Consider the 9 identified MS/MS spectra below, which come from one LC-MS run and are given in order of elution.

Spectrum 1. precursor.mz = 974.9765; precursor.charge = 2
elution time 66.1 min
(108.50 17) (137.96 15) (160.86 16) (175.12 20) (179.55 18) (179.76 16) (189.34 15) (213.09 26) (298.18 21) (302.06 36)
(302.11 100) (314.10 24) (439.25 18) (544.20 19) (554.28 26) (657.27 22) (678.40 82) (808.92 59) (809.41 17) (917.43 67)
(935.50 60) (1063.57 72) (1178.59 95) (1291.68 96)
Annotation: 1291.68 y13, 1178.59 y12, 678.40 y6, 1063.57 y11, 935.50 y9, 808.92 y16^2, 213.09 internal PD, 554.28 internal PDIID, 314.10 b3-H2O, 657.27 b6, 175.12 y1, 544.20 b5, 439.25 internal PDII
Candidate peptides:
  DSEPDIIDGAGAEPGHVIR with an M+1 precursor (confidence 90%)
Precursor neutral mass: 1947.938 Da (M+1 peak)
Order not fixed by the main ion series: D1-E3, P4-D5, G9-A10, G11-E13, P14-I18

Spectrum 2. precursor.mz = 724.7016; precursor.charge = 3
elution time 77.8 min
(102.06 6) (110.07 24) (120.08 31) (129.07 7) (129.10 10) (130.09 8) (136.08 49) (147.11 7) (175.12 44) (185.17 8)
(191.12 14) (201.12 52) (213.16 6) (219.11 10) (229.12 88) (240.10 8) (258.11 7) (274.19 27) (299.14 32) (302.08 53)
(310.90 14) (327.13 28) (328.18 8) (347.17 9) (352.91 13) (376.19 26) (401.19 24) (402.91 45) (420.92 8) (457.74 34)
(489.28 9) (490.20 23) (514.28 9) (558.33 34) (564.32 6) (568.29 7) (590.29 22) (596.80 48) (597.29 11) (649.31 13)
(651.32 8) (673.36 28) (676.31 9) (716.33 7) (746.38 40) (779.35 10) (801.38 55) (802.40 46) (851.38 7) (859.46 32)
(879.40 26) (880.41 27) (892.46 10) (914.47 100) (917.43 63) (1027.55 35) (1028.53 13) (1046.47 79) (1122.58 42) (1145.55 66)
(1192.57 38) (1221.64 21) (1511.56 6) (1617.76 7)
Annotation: 914.47 b8, 1046.47 y9, 1145.55 y10, 917.43 y8, 801.38 b7, 802.40 y7, 175.12 y1, 1027.55 b9, 457.74 b8^2, 558.33 y5, 673.36 y6, 274.19 y2, 401.19 b7^2, 514.28 b9^2, 347.17 b3, 568.29 internal PEEVL, 102.06 immonium E
Candidate peptides:
  M(+15.99)AKPEEVLIVEDEN(+0.98)GNIVR (confidence 98%)
Mass error: +2.3 ppm
Precursor neutral mass: 2171.083 Da
Order not fixed by the main ion series: M1-K3, P4-V7, G15-I17

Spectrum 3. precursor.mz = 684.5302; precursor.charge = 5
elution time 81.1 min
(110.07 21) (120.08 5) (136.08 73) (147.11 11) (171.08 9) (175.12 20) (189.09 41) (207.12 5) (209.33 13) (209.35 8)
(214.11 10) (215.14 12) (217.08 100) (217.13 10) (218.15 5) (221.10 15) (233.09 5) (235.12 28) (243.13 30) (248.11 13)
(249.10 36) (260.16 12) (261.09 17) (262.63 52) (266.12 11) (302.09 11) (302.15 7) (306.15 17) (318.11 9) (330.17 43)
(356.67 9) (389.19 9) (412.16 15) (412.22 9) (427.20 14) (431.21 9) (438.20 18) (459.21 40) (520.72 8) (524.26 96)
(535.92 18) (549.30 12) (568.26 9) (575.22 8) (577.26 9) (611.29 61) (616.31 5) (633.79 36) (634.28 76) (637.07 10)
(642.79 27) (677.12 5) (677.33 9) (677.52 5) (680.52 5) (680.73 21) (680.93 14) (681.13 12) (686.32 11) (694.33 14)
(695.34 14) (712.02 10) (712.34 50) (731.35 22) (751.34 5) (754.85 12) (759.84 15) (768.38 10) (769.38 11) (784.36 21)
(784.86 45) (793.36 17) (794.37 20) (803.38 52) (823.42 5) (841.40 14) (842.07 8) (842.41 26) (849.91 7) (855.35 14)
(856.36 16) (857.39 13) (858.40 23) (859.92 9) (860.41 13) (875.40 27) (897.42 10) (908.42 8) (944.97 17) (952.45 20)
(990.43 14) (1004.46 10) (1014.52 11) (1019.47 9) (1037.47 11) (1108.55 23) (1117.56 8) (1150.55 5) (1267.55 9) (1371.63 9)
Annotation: 524.26 y4, 634.28 b11-NH3^2, 136.08 immonium Y, 611.29 y5, 803.38 y14^2, 262.63 y4^2, 712.34 y6, 784.86 b14-NH3^2, 189.09 internal TS, 633.79 b11-H2O^2, 249.10 b2-NH3, 235.12 internal HP, 875.40 y7, 642.79 b11^2, 680.73 precursor-NH3^5, 110.07 immonium H, 784.36 b14-H2O^2, 175.12 y1, 794.37 y14-H2O^2, 438.20 y7^2, 535.92 y14^3, 793.36 b14^2, 944.97 y17^2, 306.15 y5^2, 856.36 b7-H2O M+1, 412.16 b3-NH3, 990.43 y8, 427.20 y3, 680.93 precursor-NH3^5 M+1, 695.34 y6-H2O M+1, 855.35 b7-H2O, 841.40 b15-NH3^2, 694.33 y6-H2O, 248.11 b2-H2O, 857.39 y7-H2O, 860.41 y15^2 M+1, 754.85 y13^2, 681.13 precursor-NH3^5 M+2, 686.32 y12^2, 266.12 b2, 214.11 y3^2, 171.08 internal TS-H2O, 1267.55 b11-NH3, 859.92 y15^2, 356.67 y6^2, 1371.63 y12, 412.22 internal PSIN, 577.26 b10-NH3^2, 520.72 b9-NH3^2, 575.22 b4-NH3, 120.08 immonium F, 207.12 internal HP-CO
Candidate peptides:
  QHYYGSHPSINPFGIIPHGPNIDYTSPHDR with an M+2 precursor (confidence 99%)
Precursor neutral mass: 3417.615 Da (M+2 peak)
Order not fixed by the main ion series: Q1-H2, Y3-N11, P12-F13, G19-I22, H28-D29

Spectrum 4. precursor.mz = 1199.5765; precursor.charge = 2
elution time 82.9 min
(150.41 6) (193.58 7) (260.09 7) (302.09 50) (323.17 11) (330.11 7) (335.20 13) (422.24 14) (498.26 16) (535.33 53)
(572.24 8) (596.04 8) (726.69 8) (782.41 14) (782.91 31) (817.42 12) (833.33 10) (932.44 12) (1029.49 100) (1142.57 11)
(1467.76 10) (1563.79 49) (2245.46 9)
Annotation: 1029.49 y9, 535.33 internal PPQVL, 1563.79 y14, 782.91 y14^2 M+1, 498.26 y4, 422.24 internal PPQV, 782.41 y14^2, 335.20 y3, 932.44 y8, 817.42 y7, 323.17 internal PPQ, 1142.57 y10, 833.33 b7, 572.24 b5-H2O
Candidate peptides:
  ELMDTENPPQVLPN(+0.98)GYVYSTK with an M+2 precursor (confidence 85%)
Precursor neutral mass: 2397.138 Da (M+2 peak)
Order not fixed by the main ion series: E1-N7, P8-V11, G15-V17, S19-K21

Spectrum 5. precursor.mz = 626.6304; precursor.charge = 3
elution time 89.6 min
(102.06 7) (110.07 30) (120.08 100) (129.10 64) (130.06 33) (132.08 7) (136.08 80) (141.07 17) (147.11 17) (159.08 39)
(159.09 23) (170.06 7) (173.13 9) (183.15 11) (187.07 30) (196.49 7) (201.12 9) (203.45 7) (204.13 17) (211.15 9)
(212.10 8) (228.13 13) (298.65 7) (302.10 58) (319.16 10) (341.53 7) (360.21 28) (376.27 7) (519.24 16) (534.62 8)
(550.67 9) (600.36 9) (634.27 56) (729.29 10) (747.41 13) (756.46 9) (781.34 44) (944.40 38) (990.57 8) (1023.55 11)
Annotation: 120.08 immonium F, 136.08 immonium Y, 129.10 y1-H2O, 302.10 internal EDG, 634.27 y6, 781.34 y7, 159.08 a2, 944.40 y8, 187.07 b2, 204.13 y2, 147.11 y1, 519.24 y5, 183.15 internal PL-CO, 319.16 y3, 211.15 internal PL, 102.06 immonium E
Candidate peptides:
  GEPLKNFFYFDAEDGK with an M+1 precursor (confidence 98%)
Precursor neutral mass: 1876.869 Da (M+1 peak)
Order not fixed by the main ion series: G1-E2, P3-F8, A12-E13

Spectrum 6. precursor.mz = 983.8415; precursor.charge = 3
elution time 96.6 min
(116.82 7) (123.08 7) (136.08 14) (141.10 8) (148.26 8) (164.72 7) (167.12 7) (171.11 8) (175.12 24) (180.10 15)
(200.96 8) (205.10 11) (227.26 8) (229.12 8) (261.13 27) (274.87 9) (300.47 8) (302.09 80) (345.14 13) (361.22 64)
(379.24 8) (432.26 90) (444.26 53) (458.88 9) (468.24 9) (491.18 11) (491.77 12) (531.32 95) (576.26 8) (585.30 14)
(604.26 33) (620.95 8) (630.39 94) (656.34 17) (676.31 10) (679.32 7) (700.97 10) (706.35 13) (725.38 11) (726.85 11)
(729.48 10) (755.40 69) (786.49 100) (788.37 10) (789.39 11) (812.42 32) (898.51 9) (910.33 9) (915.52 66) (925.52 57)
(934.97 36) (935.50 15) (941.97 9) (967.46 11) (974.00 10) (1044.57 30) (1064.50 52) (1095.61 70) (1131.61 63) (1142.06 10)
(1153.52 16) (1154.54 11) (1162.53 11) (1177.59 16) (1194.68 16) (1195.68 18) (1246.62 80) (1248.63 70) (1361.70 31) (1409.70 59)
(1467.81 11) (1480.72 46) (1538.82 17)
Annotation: 786.49 y8, 531.32 y5, 630.39 y6, 432.26 y4, 1246.62 y12, 1095.61 b11, 755.40 b7, 915.52 y9, 361.22 y3, 1131.61 y11, 1409.70 y13, 925.52 b9, 1480.72 y14, 812.42 b8, 1044.57 y10, 175.12 y1, 1195.68 b12 M+1, 656.34 b6, 1538.82 b16, 1194.68 b12, 136.08 immonium Y, 585.30 b5, 345.14 internal DSAA, 491.77 b10^2, 725.38 b15-H2O^2, 1467.81 b15, 898.51 y9-NH3, 171.11 internal AV
Candidate peptides:
  IRGEEAVGLGIVDSAAYDSEEGVVVASVR with an M+2 precursor (confidence 99%)
Precursor neutral mass: 2948.503 Da (M+2 peak)
Order not fixed by the main ion series: I1-E5, D13-A15, G22-V23, S27-V28

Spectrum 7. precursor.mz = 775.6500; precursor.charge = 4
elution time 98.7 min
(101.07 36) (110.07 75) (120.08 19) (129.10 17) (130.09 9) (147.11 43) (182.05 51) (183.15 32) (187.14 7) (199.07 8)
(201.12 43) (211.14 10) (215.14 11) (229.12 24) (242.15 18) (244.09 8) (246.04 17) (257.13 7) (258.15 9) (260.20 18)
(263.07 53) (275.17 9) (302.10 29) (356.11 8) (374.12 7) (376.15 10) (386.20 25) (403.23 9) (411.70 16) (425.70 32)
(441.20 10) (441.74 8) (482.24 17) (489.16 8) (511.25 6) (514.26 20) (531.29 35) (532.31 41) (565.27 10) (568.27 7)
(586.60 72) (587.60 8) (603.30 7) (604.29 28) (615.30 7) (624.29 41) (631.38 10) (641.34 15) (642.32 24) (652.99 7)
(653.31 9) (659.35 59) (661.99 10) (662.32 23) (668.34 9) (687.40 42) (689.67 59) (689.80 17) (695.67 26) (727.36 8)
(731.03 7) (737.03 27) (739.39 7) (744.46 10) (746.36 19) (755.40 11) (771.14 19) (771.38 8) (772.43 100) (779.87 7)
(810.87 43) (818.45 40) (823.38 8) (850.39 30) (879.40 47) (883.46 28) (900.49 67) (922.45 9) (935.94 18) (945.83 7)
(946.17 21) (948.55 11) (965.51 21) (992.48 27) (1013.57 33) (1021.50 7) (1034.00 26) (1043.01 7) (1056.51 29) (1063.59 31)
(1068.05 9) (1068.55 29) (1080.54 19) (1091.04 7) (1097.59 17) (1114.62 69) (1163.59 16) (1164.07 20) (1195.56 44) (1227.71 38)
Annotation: 772.43 y6, 110.07 immonium H, 586.60 b15^3, 1114.62 y9, 900.49 y7, 659.35 y5, 263.07 b2, 879.40 b15^2, 201.12 internal LS, 147.11 y1, 810.87 b14^2, 624.29 b16^3, 1227.71 y10, 101.07 immonium Q, 531.29 y4, 1013.57 y8, 425.70 b7^2, 850.39 b7, 1068.55 y18^2 M+1, 883.46 y7-NH3, 992.48 b17^2, 1034.00 b18-H2O^2, 695.67 b18^3, 386.20 y3-NH3, 642.32 y5-NH3, 229.12 internal DL, 662.32 b17^3 M+1, 514.26 y4-NH3, 746.36 b13^2, 935.94 b16^2, 242.15 internal LQ, 129.10 y1-H2O, 1097.59 y9-NH3, 482.24 b8^2, 689.80 b12^2, 1163.59 b20^2, 755.40 y6-NH3, 215.14 internal IT, 376.15 b3, 661.99 b17^3, 130.09 y1-NH3, 275.17 y2, 1068.05 y18^2, 258.15 y2-NH3, 403.23 y3, 244.09 internal DQ, 199.07 b2-CH4SO, 187.14 internal IT-CO, 1091.04 b19-NH3^2, 1043.01 b18^2, 568.27 b10^2, 945.83 y24^3, 257.13 internal QQ
Candidate peptides:
  DM(+15.99)LSHLHIGDQDLEHLITLQLQQQQK with an M+2 precursor (confidence 99%)
Precursor neutral mass: 3098.571 Da (M+2 peak)
Order not fixed by the main ion series: D1-M2, S4-H7, G9-D10, Q11-D12

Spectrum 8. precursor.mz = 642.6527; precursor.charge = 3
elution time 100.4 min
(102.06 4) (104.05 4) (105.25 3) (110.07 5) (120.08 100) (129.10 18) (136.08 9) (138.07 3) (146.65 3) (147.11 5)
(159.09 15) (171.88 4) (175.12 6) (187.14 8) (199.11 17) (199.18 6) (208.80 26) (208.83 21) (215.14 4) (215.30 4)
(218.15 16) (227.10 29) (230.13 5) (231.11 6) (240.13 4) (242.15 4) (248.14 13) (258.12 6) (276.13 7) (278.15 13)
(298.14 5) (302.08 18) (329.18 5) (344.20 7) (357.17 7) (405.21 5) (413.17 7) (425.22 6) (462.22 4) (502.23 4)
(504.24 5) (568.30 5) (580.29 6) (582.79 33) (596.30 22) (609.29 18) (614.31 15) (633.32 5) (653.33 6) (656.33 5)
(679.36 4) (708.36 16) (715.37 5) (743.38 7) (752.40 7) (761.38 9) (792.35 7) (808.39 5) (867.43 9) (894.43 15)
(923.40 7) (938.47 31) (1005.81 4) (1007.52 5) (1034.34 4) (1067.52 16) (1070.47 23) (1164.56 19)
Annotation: 120.08 immonium F, 582.79 y10^2, 938.47 y8, 227.10 internal PE, 596.30 b6-H2O, 1164.56 y10, 129.10 y1-H2O, 199.11 internal PE-CO, 1067.52 y9, 614.31 b6, 278.15 y2, 761.38 b7, 867.43 y7, 413.17 internal PEAD, 752.40 y6, 357.17 internal DAGI, 743.38 b7-H2O, 653.33 y5, 425.22 y3, 656.33 y11^2, 147.11 y1, 298.14 internal PEA, 104.05 immonium M, 102.06 a1, 242.15 internal AGI, 240.13 b2-H2O
Candidate peptides:
  EKDAGIFPEADVDLFMK with an M+1 precursor (confidence 99%)
Precursor neutral mass: 1924.936 Da (M+1 peak)
Order not fixed by the main ion series: E1-I6, D13-L14

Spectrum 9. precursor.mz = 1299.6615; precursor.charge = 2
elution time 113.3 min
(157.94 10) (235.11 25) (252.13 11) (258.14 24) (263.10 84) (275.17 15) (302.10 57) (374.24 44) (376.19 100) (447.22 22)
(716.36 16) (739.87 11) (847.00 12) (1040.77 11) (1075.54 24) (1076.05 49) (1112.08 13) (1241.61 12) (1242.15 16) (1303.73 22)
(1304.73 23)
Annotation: 376.19 b3, 263.10 b2, 1076.05 y18^2 M+1, 374.24 y3, 235.11 a2, 1075.54 y18^2, 258.14 y2-NH3, 1304.73 y11 M+1, 1303.73 y11, 447.22 b4, 716.36 b7, 275.17 y2
Candidate peptides:
  DFLAPTAWFEDGLRPEYTIVQK with an M+2 precursor (confidence 90%)
Precursor neutral mass: 2597.308 Da (M+2 peak)
Order not fixed by the main ion series: D1-F2, P5-A7, W8-D11, G12-I19, Q21-K22

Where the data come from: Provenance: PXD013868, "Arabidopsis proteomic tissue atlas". The biological material was derived from Arabidopsis thaliana. Sample details: strain: Columbia-0; genotype: wild type. Proteolysis: trypsin. Tandem mass spectra were obtained on Q Exactive HF by means of HCD fragmentation.